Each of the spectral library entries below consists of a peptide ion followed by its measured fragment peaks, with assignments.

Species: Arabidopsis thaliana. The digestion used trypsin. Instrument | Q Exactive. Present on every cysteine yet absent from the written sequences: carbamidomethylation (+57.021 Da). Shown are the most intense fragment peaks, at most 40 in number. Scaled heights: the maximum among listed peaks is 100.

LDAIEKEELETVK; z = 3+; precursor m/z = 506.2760
BEGIN PEAKS
Mz 419.994, I 50
Mz 479.780, I 31
Mz 487.283, I 28
Mz 543.780, I 30, ion y9-H2O++
Mz 589.348, I 29, ion y5
Mz 609.336, I 72, ion y10++
Mz 644.848, I 100, ion y11++
Mz 702.361, I 94, ion y12++
Mz 847.432, I 45, ion y7
Mz 925.311, I 28
Mz 975.532, I 74, ion y8
Mz 975.736, I 37
Mz 1023.957, I 36
Mz 1370.284, I 49
Mz 1416.759, I 46
END PEAKS
Chance of being right: 99%

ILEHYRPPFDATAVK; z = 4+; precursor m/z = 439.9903
BEGIN PEAKS
Mz 317.218, I 35, ion y3
Mz 380.194, I 25, ion internal LEH
Mz 418.262, I 33, ion y4
Mz 433.241, I 34
Mz 457.221, I 79
Mz 467.911, I 92, ion y12+++
Mz 489.322, I 27
Mz 492.739, I 18
Mz 504.929, I 31
Mz 512.734, I 25
Mz 521.739, I 25
Mz 524.296, I 26
Mz 534.259, I 37
Mz 539.301, I 36
Mz 543.258, I 29, ion internal LEHY
Mz 548.625, I 54, ion y14+++
Mz 551.308, I 15, ion y10++
Mz 557.259, I 16
Mz 569.778, I 32
Mz 578.284, I 94
Mz 589.774, I 22
Mz 598.778, I 16
Mz 604.330, I 24, ion y6
Mz 613.308, I 39
Mz 632.839, I 86, ion y11++
Mz 634.822, I 100, ion b10++
Mz 655.319, I 50
Mz 664.321, I 34
Mz 670.343, I 36, ion b11++
Mz 690.835, I 26
Mz 700.347, I 32
Mz 701.369, I 72, ion y12++
Mz 776.374, I 56
Mz 913.433, I 40
Mz 1042.478, I 44
Mz 1156.558, I 36
END PEAKS
Chance of being right: 99%